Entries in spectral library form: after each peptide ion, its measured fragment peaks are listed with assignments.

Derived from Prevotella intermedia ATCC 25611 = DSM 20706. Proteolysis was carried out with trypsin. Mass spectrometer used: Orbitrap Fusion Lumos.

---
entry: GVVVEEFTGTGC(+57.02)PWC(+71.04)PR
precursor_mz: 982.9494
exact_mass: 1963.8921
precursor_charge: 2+
data:
  - mz: 120.081
    intensity: 4
    ion: "F immonium"
  - mz: 129.102
    intensity: 12
    ion: "a2"
  - mz: 136.076
    intensity: 5
  - mz: 157.097
    intensity: 17
    ion: "b2"
  - mz: 171.149
    intensity: 9
    ion: "internal-VV-CO"
  - mz: 175.119
    intensity: 11
    ion: "y1"
  - mz: 178.249
    intensity: 5
  - mz: 199.144
    intensity: 11
    ion: "internal-VV"
  - mz: 201.124
    intensity: 4
    ion: "internal-VE-CO"
  - mz: 211.144
    intensity: 17
  - mz: 212.067
    intensity: 4
  - mz: 229.119
    intensity: 16
    ion: "internal-VE"
  - mz: 249.124
    intensity: 4
    ion: "internal-FT"
  - mz: 255.146
    intensity: 5
    ion: "y2-NH3"
  - mz: 256.166
    intensity: 82
    ion: "b3"
  - mz: 259.093
    intensity: 10
    ion: "internal-EE"
  - mz: 272.172
    intensity: 61
    ion: "y2"
  - mz: 283.104
    intensity: 15
  - mz: 284.140
    intensity: 3
    ion: "internal-PW"
  - mz: 286.141
    intensity: 11
  - mz: 293.114
    intensity: 5
  - mz: 316.114
    intensity: 3
  - mz: 327.240
    intensity: 5
    ion: "a4"
  - mz: 328.188
    intensity: 9
    ion: "internal-VVE"
  - mz: 339.203
    intensity: 3
  - mz: 340.187
    intensity: 7
  - mz: 355.235
    intensity: 15
    ion: "b4"
  - mz: 357.215
    intensity: 8
  - mz: 358.162
    intensity: 14
    ion: "internal-VEE"
  - mz: 367.198
    intensity: 5
  - mz: 369.178
    intensity: 3
  - mz: 376.130
    intensity: 3
    ion: "internal-GTGC(+57.02)"
  - mz: 385.209
    intensity: 17
  - mz: 388.152
    intensity: 3
    ion: "internal-EEF-H2O"
  - mz: 397.173
    intensity: 4
  - mz: 403.235
    intensity: 4
  - mz: 405.214
    intensity: 3
  - mz: 406.162
    intensity: 6
    ion: "internal-EEF"
  - mz: 415.182
    intensity: 6
  - mz: 418.172
    intensity: 3
  - mz: 429.192
    intensity: 5
    ion: "y3-NH3"
  - mz: 432.204
    intensity: 15
  - mz: 439.258
    intensity: 3
  - mz: 446.169
    intensity: 10
  - mz: 446.219
    intensity: 23
    ion: "y3"
  - mz: 456.284
    intensity: 6
    ion: "a5"
  - mz: 457.231
    intensity: 5
    ion: "internal-VVEE"
  - mz: 458.187
    intensity: 7
    ion: "internal-PWC(+71.04)"
  - mz: 469.231
    intensity: 3
  - mz: 471.190
    intensity: 4
  - mz: 484.279
    intensity: 10
    ion: "b5"
  - mz: 486.261
    intensity: 4
  - mz: 487.216
    intensity: 5
  - mz: 489.199
    intensity: 4
  - mz: 496.242
    intensity: 6
  - mz: 505.232
    intensity: 4
    ion: "internal-VEEF"
  - mz: 514.253
    intensity: 14
  - mz: 532.278
    intensity: 3
  - mz: 544.242
    intensity: 3
  - mz: 562.253
    intensity: 5
  - mz: 574.372
    intensity: 3
  - mz: 575.211
    intensity: 5
  - mz: 585.327
    intensity: 5
    ion: "a6"
  - mz: 613.322
    intensity: 9
    ion: "b6"
  - mz: 615.237
    intensity: 30
  - mz: 633.325
    intensity: 4
  - mz: 660.261
    intensity: 3
  - mz: 661.323
    intensity: 7
  - mz: 663.299
    intensity: 3
  - mz: 712.326
    intensity: 6
    ion: "y5-NH3"
  - mz: 715.338
    intensity: 11
  - mz: 729.352
    intensity: 61
    ion: "y5"
  - mz: 760.391
    intensity: 6
    ion: "b7"
  - mz: 762.370
    intensity: 5
  - mz: 861.441
    intensity: 6
    ion: "b8"
  - mz: 866.477
    intensity: 7
  - mz: 889.381
    intensity: 15
    ion: "y6"
  - mz: 918.471
    intensity: 30
  - mz: 946.403
    intensity: 54
    ion: "y7"
  - mz: 947.520
    intensity: 3
  - mz: 979.559
    intensity: 5
  - mz: 1047.450
    intensity: 27
    ion: "y8"
  - mz: 1086.459
    intensity: 4
    ion: "y9-H2O"
  - mz: 1087.449
    intensity: 3
    ion: "y9-NH3"
  - mz: 1093.603
    intensity: 14
  - mz: 1104.471
    intensity: 100
    ion: "y9"
  - mz: 1187.508
    intensity: 8
    ion: "y10-H2O"
  - mz: 1205.518
    intensity: 85
    ion: "y10"
  - mz: 1206.682
    intensity: 6
  - mz: 1314.693
    intensity: 3
  - mz: 1321.720
    intensity: 10
  - mz: 1334.577
    intensity: 8
    ion: "y11-H2O"
  - mz: 1352.587
    intensity: 64
    ion: "y11"
  - mz: 1392.754
    intensity: 15
  - mz: 1463.621
    intensity: 7
    ion: "y12-H2O"
  - mz: 1481.631
    intensity: 47
    ion: "y12"
  - mz: 1521.795
    intensity: 9
  - mz: 1592.664
    intensity: 8
    ion: "y13-H2O"
  - mz: 1610.671
    intensity: 48
    ion: "y13"
  - mz: 1709.743
    intensity: 16
    ion: "y14"
Estimated confidence: strong, 90%